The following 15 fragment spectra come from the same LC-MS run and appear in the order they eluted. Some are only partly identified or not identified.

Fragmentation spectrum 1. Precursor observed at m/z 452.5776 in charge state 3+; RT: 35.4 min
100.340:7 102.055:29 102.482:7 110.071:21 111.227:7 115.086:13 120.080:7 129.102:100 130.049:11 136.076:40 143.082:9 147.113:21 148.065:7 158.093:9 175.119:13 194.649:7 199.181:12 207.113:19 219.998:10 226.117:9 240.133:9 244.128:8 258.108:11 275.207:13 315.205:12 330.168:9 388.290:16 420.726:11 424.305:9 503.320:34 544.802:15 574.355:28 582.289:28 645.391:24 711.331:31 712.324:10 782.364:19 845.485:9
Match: EGVN(-nh3)KAEAADIKK 0.70
Fragment ions: a1 (102.055); y1-H2O (129.102); y1 (147.113); y3²⁺ (194.649); internal AAD (258.108); y2 (275.207); y3 (388.290); y4 (503.320); y5 (574.355); b6 (582.289); y6 (645.391); b7 (711.331); b8 (782.364); y8 (845.485)

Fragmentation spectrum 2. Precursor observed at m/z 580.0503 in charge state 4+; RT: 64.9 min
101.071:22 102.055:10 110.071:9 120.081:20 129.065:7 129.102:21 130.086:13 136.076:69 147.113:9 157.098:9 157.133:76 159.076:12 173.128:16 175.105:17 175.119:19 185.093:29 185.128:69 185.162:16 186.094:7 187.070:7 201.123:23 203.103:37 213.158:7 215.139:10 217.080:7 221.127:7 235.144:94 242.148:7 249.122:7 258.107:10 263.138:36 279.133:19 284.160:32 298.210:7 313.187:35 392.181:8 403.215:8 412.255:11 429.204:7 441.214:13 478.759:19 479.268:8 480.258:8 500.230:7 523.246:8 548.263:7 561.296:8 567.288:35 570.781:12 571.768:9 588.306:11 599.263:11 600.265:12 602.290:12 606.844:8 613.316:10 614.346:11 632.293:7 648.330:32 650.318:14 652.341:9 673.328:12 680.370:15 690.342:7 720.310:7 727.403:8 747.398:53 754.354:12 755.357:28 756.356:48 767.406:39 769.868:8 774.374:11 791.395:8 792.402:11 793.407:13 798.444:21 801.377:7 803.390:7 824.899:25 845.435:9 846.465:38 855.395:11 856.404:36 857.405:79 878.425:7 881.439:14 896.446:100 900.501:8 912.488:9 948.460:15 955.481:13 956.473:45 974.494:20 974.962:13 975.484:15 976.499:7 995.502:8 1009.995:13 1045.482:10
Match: LAIAGELTEDSRKEQSGAGLDR via the M+1 peak 0.90
Matched intensity: 17%
Bonds covered: 9 of 21
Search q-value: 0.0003
Fragment ions: imm(Q) (101.071); imm(E) (102.055); a2 (157.133); y1 (175.119); b2 (185.128); b3 (298.210); y6 (588.306); y12²⁺ (652.341); y14²⁺ (774.374); y8 (803.390); y15²⁺ (824.899); y16²⁺ (881.439); b19-H2O²⁺ (948.460); b10-H2O (995.502); y19²⁺ (1009.995)

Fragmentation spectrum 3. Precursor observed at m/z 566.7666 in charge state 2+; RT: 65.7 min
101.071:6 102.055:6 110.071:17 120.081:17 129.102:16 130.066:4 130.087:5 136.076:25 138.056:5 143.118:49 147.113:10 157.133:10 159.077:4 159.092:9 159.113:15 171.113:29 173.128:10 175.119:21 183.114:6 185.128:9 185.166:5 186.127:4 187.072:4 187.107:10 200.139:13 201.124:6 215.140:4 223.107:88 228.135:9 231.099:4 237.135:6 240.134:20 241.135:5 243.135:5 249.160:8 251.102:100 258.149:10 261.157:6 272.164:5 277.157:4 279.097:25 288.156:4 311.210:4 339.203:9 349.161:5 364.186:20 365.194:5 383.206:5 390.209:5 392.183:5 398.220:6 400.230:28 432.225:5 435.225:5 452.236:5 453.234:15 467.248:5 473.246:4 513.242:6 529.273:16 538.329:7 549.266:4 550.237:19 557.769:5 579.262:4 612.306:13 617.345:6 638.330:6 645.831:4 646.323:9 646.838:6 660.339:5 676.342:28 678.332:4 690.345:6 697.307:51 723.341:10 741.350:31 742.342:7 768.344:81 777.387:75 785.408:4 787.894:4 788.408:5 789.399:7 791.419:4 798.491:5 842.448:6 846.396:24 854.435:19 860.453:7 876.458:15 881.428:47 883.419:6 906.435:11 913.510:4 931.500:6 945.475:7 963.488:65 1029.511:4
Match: SYLAFC(cam)NTR via the M+1 peak 0.99
Matched intensity: 35%
Bonds covered: 6 of 8
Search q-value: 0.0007
Fragment ions: imm(F) (120.081); imm(Y) (136.076); y1 (175.119); a2 (223.107); b2 (251.102); y5²⁺ (349.161); b3 (364.186); y3 (390.209); b4 (435.225); y4 (550.237); y5 (697.307); y6 (768.344); y7 (881.428)

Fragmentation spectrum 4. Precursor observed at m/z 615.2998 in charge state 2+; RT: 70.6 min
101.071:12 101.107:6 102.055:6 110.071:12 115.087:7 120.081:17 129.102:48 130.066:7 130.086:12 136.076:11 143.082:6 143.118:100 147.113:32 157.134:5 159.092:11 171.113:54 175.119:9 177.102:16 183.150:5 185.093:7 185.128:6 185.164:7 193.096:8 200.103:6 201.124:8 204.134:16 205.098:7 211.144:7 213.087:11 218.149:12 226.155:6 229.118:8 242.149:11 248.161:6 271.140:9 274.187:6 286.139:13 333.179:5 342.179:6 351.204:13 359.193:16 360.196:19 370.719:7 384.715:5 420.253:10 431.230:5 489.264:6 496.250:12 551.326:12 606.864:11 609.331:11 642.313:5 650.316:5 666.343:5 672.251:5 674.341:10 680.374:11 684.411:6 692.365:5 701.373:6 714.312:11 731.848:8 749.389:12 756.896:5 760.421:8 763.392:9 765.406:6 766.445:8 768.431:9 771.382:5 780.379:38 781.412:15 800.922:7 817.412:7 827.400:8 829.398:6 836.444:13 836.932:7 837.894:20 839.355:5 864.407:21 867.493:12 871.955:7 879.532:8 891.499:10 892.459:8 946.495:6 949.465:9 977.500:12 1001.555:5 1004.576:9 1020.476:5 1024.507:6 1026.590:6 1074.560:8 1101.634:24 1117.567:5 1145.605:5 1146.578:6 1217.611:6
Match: GFDQTALGTYR via the M+1 peak 0.85
Matched intensity: 12%
Bonds covered: 6 of 10
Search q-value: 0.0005
Fragment ions: imm(Q) (101.071); imm(F) (120.081); imm(Y) (136.076); y1 (175.119); a2 (177.102); b2 (205.098); y4 (496.250); y5 (609.331); y6 (680.374); y7 (781.412); y8-NH3 (892.459); y9 (1024.507)

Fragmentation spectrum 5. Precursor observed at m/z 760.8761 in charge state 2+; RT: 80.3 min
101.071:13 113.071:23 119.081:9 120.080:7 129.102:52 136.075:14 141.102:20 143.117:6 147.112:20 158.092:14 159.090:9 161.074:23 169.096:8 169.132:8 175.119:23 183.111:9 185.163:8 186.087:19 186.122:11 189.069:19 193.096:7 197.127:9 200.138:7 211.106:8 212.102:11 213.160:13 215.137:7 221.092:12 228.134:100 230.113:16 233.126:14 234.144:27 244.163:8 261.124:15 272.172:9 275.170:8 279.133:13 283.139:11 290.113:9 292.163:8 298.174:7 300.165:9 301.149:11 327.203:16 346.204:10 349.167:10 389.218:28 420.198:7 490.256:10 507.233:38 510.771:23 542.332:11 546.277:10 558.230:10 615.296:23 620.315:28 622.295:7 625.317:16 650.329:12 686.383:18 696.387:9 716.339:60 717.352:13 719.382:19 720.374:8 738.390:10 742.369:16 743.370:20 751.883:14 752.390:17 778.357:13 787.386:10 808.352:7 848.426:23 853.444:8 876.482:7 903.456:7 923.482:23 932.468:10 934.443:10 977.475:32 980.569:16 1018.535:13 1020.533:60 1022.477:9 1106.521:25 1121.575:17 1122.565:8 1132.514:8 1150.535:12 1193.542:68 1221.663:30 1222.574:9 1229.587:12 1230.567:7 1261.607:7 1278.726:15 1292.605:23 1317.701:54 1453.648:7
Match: LNVSEEEVISMNR via the M+1 peak 0.99
Matched intensity: 27%
Bonds covered: 10 of 12
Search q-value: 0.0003
Fragment ions: y1-NH3 (158.092); y1 (175.119); a2 (200.138); b2-NH3 (211.106); b2 (228.134); internal NVS-H2O (283.139); internal NVS (301.149); b3 (327.203); y3 (420.198); y4 (507.233); y5 (620.315); y6 (719.382); y7 (848.426); y8 (977.475); y9 (1106.521); y10 (1193.542); y11 (1292.605)

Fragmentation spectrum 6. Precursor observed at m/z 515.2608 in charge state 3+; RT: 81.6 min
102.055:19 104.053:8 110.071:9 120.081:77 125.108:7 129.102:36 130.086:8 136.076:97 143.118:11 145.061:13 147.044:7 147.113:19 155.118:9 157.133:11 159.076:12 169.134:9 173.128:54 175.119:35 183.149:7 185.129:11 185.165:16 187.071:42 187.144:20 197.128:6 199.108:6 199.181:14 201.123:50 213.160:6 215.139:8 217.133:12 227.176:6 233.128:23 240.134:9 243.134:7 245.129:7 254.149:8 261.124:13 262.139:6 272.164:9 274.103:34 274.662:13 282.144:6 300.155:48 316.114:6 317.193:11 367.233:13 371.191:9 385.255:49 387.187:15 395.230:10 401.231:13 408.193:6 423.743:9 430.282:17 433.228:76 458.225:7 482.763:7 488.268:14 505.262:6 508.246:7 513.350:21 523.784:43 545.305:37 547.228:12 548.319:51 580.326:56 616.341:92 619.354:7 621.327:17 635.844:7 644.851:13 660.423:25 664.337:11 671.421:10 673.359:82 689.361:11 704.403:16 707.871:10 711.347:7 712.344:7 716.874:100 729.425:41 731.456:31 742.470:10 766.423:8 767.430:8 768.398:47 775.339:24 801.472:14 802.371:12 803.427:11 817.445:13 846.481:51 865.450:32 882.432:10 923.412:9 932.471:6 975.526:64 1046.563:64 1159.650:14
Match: M(ox)RNELDFAPLYR via the M+3 peak 0.60
Fragment ions: imm(E) (102.055); imm(M) (104.053); imm(F) (120.081); imm(Y) (136.076); y1 (175.119); y4²⁺ (274.662); b4 (547.228); y4 (548.319); y5 (619.354); y6 (766.423); y6 M+1 (767.430); b6 (775.339)

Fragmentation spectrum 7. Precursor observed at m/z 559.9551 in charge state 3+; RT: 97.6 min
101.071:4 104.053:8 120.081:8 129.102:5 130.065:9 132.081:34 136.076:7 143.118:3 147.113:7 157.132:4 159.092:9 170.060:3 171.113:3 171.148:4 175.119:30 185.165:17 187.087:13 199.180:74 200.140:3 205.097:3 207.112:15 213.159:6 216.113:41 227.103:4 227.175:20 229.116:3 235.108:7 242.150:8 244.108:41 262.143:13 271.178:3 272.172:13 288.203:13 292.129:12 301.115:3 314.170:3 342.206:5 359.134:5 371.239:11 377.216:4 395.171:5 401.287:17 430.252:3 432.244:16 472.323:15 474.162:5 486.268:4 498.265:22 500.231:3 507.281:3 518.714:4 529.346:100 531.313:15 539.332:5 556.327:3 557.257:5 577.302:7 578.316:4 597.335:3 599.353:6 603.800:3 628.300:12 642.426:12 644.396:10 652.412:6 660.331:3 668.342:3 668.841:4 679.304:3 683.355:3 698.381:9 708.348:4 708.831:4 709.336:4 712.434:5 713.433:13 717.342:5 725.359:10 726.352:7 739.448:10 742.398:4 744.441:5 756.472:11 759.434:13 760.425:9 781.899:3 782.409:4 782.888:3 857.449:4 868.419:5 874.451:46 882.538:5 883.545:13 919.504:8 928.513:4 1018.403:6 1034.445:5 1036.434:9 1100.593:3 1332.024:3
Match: not identified

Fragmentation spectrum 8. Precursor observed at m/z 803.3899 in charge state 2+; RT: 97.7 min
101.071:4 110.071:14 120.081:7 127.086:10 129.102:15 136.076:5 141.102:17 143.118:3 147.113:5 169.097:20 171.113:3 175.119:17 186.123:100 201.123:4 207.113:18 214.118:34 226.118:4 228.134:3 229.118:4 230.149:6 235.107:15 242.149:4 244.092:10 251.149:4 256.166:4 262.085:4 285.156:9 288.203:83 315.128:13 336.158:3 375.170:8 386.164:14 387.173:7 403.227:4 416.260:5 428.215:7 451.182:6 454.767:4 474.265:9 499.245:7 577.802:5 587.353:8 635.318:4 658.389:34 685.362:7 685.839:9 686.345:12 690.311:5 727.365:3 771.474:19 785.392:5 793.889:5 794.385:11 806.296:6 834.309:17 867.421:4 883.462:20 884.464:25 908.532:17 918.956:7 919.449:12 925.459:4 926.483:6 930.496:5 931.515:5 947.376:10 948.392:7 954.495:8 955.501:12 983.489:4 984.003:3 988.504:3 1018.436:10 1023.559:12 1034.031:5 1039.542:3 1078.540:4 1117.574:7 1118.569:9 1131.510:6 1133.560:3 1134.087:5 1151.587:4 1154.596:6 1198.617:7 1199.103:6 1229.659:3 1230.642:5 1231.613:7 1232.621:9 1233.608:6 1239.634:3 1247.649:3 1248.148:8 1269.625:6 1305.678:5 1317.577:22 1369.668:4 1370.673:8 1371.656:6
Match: SFTDMDHIAIADLR via the M+1 peak 0.99
Matched intensity: 40%
Bonds covered: 12 of 13
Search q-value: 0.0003
Fragment ions: imm(H) (110.071); imm(F) (120.081); y1 (175.119); a2 (207.113); b2 (235.107); internal AIA (256.166); y2 (288.203); b3 (336.158); y3 (403.227); b4 (451.182); y8²⁺ (454.767); y4 (474.265); y10²⁺ (577.802); y5 (587.353); y11²⁺ (635.318); y6 (658.389); y12²⁺ (685.839); y12²⁺ M+1 (686.345); y7 (771.474); precursor-H2O²⁺ (793.889); precursor-NH3²⁺ (794.385); b7 (834.309); y8 (908.532); b9 (1018.436); y9 (1023.559); b10 (1131.510); y10 (1154.596); y11 (1269.625); b12 (1317.577); y12 (1370.673)

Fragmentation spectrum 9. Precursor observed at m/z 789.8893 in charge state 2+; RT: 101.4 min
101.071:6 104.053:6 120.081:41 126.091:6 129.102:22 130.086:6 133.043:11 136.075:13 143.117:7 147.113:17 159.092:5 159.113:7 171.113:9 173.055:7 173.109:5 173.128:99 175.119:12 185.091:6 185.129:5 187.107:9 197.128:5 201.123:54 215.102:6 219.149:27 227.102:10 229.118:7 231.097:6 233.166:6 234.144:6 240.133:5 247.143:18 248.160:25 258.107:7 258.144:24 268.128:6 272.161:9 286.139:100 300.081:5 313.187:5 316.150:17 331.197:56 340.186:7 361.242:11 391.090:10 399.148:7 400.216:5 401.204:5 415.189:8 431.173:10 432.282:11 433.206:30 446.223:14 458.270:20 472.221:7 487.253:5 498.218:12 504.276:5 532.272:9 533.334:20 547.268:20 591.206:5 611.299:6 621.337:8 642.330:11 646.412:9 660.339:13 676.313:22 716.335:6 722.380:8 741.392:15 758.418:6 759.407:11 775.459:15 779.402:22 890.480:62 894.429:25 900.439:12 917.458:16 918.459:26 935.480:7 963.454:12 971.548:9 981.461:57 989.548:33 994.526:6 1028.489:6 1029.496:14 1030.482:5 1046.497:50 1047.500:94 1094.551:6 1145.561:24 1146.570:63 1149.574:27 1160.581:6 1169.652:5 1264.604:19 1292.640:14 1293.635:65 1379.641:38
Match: DGIFVEQLETDPSK via the M+1 peak 0.99
Matched intensity: 44%
Bonds covered: 11 of 13
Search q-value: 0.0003
Fragment ions: imm(Q) (101.071); imm(F) (120.081); y1-H2O (129.102); y1-NH3 (130.086); y1 (147.113); b2 (173.055); y2 (234.144); a3 (258.144); b3-H2O (268.128); b3 (286.139); y3-H2O (313.187); y3 (331.197); b4 (433.206); y4 (446.223); b5 (532.272); y5 (547.268); y6 (676.313); y8-NH3 (900.439); y8 (917.458); y8 M+1 (918.459); y9-H2O (1028.489); y9-H2O M+1 (1029.496); y9 (1046.497); y9 M+1 (1047.500); y10 (1145.561); y10 M+1 (1146.570); y11 (1292.640); y11 M+1 (1293.635)

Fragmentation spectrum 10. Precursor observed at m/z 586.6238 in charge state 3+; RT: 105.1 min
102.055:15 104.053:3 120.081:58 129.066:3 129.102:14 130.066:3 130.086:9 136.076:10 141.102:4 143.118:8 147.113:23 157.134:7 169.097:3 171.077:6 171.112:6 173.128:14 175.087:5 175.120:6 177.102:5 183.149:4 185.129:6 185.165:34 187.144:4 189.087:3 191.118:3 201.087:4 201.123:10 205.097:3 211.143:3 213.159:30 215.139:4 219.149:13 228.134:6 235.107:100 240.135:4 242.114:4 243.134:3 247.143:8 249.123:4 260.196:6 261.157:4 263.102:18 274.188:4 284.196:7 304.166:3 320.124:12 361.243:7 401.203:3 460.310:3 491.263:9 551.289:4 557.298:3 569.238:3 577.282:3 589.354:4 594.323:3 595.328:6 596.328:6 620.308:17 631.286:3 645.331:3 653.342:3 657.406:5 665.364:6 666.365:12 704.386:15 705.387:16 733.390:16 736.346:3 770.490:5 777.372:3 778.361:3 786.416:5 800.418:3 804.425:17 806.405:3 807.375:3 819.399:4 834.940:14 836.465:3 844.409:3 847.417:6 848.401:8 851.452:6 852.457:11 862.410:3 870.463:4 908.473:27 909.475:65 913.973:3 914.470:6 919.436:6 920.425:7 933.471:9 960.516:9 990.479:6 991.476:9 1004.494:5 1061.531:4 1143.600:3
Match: VFFTNSGAEALEC(cam)AIK via the M+1 peak 0.95
Matched intensity: 25%
Bonds covered: 10 of 15
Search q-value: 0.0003
Fragment ions: imm(E) (102.055); imm(F) (120.081); y1-H2O (129.102); y1-NH3 (130.086); y1 (147.113); a2 (219.149); b2 (247.143); y2 (260.196); y4 (491.263); y5 (620.308); y6 (733.390); y7-H2O (786.416); y7 (804.425); b8-NH3 (807.375); y8 (933.471); y9 (1004.494); y10 (1061.531)

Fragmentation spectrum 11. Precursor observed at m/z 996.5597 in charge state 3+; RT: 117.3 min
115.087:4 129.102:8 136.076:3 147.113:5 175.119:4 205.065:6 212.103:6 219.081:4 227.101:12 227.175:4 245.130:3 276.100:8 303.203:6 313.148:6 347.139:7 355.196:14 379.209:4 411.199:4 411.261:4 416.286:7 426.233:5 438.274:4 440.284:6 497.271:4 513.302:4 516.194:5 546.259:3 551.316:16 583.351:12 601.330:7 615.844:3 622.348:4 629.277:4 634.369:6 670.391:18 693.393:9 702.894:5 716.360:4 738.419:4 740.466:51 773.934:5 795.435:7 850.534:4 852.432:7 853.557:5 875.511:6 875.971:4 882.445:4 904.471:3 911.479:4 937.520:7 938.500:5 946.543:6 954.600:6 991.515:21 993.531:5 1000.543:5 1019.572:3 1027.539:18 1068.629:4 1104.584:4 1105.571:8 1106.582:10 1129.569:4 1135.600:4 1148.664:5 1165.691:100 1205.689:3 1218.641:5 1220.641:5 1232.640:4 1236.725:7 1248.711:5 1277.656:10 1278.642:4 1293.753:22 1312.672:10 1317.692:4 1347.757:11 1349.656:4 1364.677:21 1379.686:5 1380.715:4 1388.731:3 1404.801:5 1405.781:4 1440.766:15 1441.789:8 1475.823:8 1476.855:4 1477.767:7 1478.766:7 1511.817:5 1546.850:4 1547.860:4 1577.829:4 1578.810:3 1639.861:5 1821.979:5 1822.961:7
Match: AAPEKPVPFPTIVGAAM(ox)GAPNTLPQVLGVK via the M+1 peak 0.99
Matched intensity: 60%
Bonds covered: 19 of 29
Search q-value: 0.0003
Fragment ions: a2 (115.087); y1-H2O (129.102); y1 (147.113); internal M(ox)G (205.065); internal PN (212.103); internal AM(ox) (219.081); internal PE (227.101); internal PF (245.130); internal AM(ox)G (276.100); y3 (303.203); internal PNT (313.148); internal GAAM(ox) (347.139); internal PEK (355.196); internal PTIV (411.261); y4 (416.286); internal APEK (426.233); internal LPQV (438.274); b5 (497.271); internal PEKPV (551.316); y11²⁺ (583.351); b12-H2O²⁺ (615.844); b7 (693.393); b14²⁺ (702.894); b15²⁺ (738.419); y7 (740.466); b16²⁺ (773.934); y8 (853.557); b18²⁺ (875.971); b19²⁺ (911.479); b9 (937.520); y9 (954.600); y10 (1068.629); b11 (1135.600); y11-NH3 (1148.664); y11 (1165.691); y12 (1236.725); b12 (1248.711); b26-NH3²⁺ (1277.656); y13 (1293.753); b13 (1347.757); b14 (1404.801); y14 (1440.766); b15 (1475.823); y15 (1511.817); b16 (1546.850); b16 M+1 (1547.860); y17 (1639.861); b19 (1821.979)

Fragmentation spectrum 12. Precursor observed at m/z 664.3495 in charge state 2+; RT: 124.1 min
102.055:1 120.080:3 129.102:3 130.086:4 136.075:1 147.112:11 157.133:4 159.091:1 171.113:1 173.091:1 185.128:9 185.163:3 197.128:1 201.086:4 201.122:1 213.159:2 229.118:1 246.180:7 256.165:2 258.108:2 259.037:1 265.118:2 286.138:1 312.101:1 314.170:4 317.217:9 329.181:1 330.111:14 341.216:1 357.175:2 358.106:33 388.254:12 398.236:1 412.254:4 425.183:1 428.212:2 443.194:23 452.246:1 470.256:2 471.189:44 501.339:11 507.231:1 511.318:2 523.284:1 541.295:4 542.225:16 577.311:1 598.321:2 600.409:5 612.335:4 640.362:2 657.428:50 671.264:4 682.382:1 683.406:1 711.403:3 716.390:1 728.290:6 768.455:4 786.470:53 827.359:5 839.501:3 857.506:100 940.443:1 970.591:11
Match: C(pyrocam)DVIAEGVIAAVK 0.75
Fragment ions: imm(E) (102.055); y1-H2O (129.102); y1-NH3 (130.086); y1 (147.112); internal IA-CO (157.133); internal AV (171.113); internal AE-CO (173.091); internal IA (185.128); internal VI-CO (185.163); internal AE (201.086); internal VI (213.159); y2 (246.180); internal IAA (256.165); internal AEG (258.108); b2 (259.037); internal EGV (286.138); internal IAE (314.170); y3 (317.217); a3 (330.111); internal GVIA (341.216); internal AEGV (357.175); b3 (358.106); y4 (388.254); a4 (443.194); b4 (471.189); y5 (501.339); b5 (542.225); y6 (600.409); y7 (657.428); b6 (671.264); b7 (728.290); y8-H2O (768.455); y8 (786.470); b8 (827.359); y9-H2O (839.501); y9 (857.506); b9 (940.443); y10 (970.591)

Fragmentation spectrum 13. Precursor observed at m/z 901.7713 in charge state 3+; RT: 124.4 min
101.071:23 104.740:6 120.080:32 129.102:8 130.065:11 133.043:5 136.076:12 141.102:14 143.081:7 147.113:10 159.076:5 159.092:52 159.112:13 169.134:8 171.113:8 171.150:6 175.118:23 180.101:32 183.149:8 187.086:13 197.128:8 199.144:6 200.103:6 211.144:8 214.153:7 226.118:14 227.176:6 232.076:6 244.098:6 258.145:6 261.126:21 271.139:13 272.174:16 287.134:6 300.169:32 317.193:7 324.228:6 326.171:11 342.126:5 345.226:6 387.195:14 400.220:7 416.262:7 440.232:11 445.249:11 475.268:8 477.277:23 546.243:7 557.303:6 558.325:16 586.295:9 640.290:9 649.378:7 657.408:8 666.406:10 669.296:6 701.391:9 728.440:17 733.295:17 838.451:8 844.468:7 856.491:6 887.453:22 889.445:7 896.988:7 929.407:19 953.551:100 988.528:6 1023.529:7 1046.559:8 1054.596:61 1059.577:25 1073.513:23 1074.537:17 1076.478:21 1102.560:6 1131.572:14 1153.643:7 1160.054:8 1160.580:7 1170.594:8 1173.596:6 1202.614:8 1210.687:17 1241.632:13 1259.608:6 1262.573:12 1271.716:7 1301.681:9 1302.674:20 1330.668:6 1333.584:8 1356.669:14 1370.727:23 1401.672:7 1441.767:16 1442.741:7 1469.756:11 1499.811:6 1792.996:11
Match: IM(ox)PDEMPVFWAC(cam)GVTPQAVIQAAR 0.95
Matched intensity: 50%
Bonds covered: 16 of 23
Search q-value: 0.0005
Fragment ions: imm(Q) (101.071); imm(F) (120.080); imm(C(cam)) (133.043); internal AA (143.081); imm(W) (159.092); internal AV (171.113); y1 (175.118); b2-CH4SO (197.128); internal QA (200.103); internal PQ (226.118); internal AC(cam) (232.076); internal GVT (258.145); b2 (261.126); internal QAA (271.139); y3-NH3 (300.169); y3 (317.193); internal PDE (342.126); y4 (445.249); y9²⁺ (477.277); y5 (558.325); y6 (657.408); y7 (728.440); b6 (733.295); y8 (856.491); b8 (929.407); y9 (953.551); y10 (1054.596); b9 (1076.478); y12 (1210.687); b10 (1262.573); b11 (1333.584); y13 (1370.727); y14 (1441.767)

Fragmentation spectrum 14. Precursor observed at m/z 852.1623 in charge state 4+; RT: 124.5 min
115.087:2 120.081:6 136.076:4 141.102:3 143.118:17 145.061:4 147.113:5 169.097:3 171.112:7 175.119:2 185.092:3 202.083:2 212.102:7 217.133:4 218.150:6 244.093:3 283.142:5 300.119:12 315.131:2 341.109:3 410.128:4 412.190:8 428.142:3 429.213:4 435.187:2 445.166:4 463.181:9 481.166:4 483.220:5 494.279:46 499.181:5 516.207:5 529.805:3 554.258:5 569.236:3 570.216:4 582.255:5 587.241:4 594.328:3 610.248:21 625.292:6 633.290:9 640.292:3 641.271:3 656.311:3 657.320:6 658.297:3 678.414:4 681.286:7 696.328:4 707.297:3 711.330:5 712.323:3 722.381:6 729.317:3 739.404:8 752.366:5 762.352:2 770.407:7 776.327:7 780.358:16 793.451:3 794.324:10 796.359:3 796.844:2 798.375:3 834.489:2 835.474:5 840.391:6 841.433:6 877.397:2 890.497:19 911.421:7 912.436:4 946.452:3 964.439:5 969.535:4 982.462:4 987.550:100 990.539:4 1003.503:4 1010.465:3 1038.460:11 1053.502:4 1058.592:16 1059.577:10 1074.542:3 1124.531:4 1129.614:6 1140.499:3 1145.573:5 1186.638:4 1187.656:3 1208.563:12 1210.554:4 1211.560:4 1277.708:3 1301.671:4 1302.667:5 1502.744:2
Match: AVPSDYFPSPFPNAEAAAASNN(deam)GAAPPDFSLIAK 0.85
Matched intensity: 59%
Bonds covered: 17 of 33
Fragment ions: imm(F) (120.081); imm(Y) (136.076); internal AP-CO (141.102); a2 (143.118); y1 (147.113); internal AP (169.097); b2 (171.112); internal PS (185.092); internal SN (202.083); internal PN (212.102); y2 (218.150); internal N(deam)GA (244.093); internal PSD (300.119); internal NAE (315.131); internal FPSP (429.213); internal PSDY (463.181); internal PNAEA (483.220); y9²⁺ (494.279); y10²⁺ (529.805); internal PNAEAA (554.258); internal PSDYF (610.248); b6 (633.290); internal PPDFSL (657.320); y6 (678.414); b7-H2O (762.352); b7 (780.358); y7 (793.451); b8 (877.397); y8 (890.497); b9 (964.439); y9-H2O (969.535); y9 (987.550); y10 (1058.592); y11 (1129.614); y12 (1186.638); b11 (1208.563); y13 (1301.671); y13 M+1 (1302.667); y15 (1502.744)

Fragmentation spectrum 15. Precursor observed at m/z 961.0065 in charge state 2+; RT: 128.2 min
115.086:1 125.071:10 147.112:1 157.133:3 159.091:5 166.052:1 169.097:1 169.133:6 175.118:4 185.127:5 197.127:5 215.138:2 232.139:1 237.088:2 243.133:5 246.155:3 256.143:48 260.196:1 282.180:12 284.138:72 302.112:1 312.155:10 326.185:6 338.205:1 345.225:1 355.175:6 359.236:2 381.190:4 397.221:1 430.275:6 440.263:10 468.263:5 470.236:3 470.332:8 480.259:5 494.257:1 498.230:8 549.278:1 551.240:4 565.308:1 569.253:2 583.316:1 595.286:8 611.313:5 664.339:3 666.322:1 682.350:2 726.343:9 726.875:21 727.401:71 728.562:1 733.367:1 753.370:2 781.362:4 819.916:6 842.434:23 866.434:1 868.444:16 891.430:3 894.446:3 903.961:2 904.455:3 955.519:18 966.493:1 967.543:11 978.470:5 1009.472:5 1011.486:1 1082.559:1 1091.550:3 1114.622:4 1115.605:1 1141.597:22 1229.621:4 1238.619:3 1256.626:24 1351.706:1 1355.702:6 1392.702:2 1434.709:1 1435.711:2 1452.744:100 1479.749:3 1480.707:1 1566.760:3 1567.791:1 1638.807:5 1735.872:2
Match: LAPWPVDWLDPAEAIAR via the M+1 peak 0.99
Matched intensity: 82%
Bonds covered: 14 of 16
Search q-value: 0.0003
Fragment ions: a2 (157.133); imm(W) (159.091); internal AP (169.097); internal PV-CO (169.133); y1 (175.118); b2 (185.127); internal PV (197.127); y2 (246.155); internal PW-CO (256.143); b3 (282.180); internal PW (284.138); internal DW (302.112); internal PVD (312.155); internal APW (355.175); y3 (359.236); internal PWP (381.190); y4 (430.275); a4 (440.263); b4 (468.263); internal PWPV (480.259); internal WPVD (498.230); b5 (565.308); internal PWPVD (595.286); internal PVDWL (611.313); internal PVDWLD (726.343); y13²⁺ (726.875); y7 (727.401); internal PWPVDW (781.362); y14²⁺ (819.916); y8 (842.434); y15²⁺ (868.444); y16²⁺ (903.961); y16²⁺ M+1 (904.455); y9 (955.519); y10 (1141.597); y11-H2O (1238.619); y11 (1256.626); y12 (1355.702); y13-NH3 (1435.711); y13 (1452.744); y14 (1638.807); y15 (1735.872)

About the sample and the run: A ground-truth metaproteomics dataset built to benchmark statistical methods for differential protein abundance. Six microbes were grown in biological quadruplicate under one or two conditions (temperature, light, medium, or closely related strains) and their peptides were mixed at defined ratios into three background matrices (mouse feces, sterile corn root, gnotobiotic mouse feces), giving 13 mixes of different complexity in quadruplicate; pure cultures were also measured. Digestion protease: trypsin. Instrument: Orbitrap Exploris 480; fragmentation: HCD.